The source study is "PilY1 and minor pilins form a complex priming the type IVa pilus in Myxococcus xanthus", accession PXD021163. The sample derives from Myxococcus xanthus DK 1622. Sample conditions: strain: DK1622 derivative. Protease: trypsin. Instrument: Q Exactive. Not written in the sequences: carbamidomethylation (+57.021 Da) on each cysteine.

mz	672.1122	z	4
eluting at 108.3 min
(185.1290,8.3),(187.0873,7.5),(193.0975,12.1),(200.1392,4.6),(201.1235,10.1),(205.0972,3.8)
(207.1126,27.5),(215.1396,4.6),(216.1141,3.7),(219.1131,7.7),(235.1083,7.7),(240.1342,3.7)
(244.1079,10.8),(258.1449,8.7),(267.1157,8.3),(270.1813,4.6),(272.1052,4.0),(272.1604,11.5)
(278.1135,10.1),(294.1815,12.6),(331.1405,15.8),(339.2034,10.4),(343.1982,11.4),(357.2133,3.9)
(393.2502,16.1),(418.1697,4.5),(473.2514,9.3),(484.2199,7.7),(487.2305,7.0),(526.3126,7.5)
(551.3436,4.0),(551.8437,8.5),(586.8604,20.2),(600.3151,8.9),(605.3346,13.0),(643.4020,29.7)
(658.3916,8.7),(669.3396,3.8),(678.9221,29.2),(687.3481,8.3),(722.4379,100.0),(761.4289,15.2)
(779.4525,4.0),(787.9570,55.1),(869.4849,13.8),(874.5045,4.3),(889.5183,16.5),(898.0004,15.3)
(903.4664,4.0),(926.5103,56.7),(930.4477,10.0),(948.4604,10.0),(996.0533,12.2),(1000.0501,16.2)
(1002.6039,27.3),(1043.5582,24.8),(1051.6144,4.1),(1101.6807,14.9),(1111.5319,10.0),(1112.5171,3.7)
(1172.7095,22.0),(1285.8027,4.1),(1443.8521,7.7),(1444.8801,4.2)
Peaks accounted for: y2 +FK at 294.18, y3 +V at 393.25, y5 +PD at 605.33, y6 +R at 761.43, y7 +K at 889.52, y8 +L at 1002.60, y9 +V at 1101.68, y9++ at 551.34, y10 +A at 1172.71, y10++ at 586.86, y11 +L at 1285.80, y11++ at 643.40, y12++ +A at 678.92, y13 +S at 1443.85, y13++ at 722.44, y14++ +M at 787.96, y15++ +Y at 869.48, y16++ +G at 898.00, y17++ +G at 926.51, y18++ +F at 1000.05, y19++ +S at 1043.56, b3 +VGI at 270.18, b4 +S at 357.21, b6 +GW at 600.32, b7 +S at 687.35, b10 +FGG at 948.46, b11 +Y at 1111.53, y14-NH3++ at 779.45, b4-H2O at 339.20, b7-H2O at 669.34, b10-H2O at 930.45, AL internal at 185.13, IS internal at 201.12, FG internal at 205.10, SF-CO internal at 207.11, GW-CO internal at 216.11, SF internal at 235.11, GIS-H2O internal at 240.13, GW internal at 244.11, GIS internal at 258.14, SAL internal at 272.16, GGY internal at 278.11, SGW internal at 331.14, SALA internal at 343.20, SGWS internal at 418.17
Proposed sequence: VGISGWSFGGYMSALAVLKRPDVFK (confidence 99%)
Chemical formula: C126H193N31O32S
Mass error: +1.8 ppm
Matched intensity: 85%
Backbone bonds with an ion: 19 of 24
Stretches of unproven order: V1-I3, G5-W6, P21-D22, F24-K25